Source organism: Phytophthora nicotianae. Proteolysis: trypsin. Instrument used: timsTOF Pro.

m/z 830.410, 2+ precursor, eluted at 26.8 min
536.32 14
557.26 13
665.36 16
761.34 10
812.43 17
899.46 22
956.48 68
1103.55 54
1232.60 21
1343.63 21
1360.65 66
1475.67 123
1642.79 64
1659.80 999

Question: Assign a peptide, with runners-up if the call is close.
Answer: AIDQEFGSFENFKK
Est. probability: 99%

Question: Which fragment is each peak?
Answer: 536.32 [y4]; 665.36 [y5]; 812.43 [y6]; 899.46 [y7]; 956.48 [y8]; 1103.55 [y9]; 1232.60 [y10]; 1360.65 [y11]; 1475.67 [y12]; 557.26 [b5]; 761.34 [b7]; 1343.63 [y11-NH3]; 1659.80 [prec]

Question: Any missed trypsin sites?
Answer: Number missed: 1, directly after K13.

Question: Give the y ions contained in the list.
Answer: y4, y5, y6, y7, y8, y9, y10, y11 and y12.

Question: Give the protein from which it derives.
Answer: Superoxide dismutase [Fe] (L914_17221, W2MI28), residues 119 to 132 (not unique: other genes encoding it, 3).

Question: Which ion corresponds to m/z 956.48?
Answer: The ion at m/z 956.48 is y8, corresponding to the last 8 residues (GSFENFKK), charge 1+.